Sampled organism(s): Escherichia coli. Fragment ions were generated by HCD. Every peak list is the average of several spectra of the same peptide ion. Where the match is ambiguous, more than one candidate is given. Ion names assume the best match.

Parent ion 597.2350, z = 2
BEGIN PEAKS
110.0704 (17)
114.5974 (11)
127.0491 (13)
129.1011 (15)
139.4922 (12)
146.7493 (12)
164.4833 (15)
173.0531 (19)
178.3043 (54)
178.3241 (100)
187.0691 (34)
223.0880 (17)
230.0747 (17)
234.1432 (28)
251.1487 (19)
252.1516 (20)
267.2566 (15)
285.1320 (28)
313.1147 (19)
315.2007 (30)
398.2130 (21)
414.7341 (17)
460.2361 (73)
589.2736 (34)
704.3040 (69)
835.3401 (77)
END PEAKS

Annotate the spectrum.
y2 +SK (234.1432) | y4 +PE (460.2361) | y5 +E (589.2736) | y6 +D (704.3040) | y7 +M (835.3401) | b2 +GD (173.0531) | b3 +G (230.0747) | y1-H2O (129.1011) | int. GE (187.0691)

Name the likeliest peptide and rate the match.
GDGEMDEPESK (0.99)

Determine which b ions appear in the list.
b2 and b3.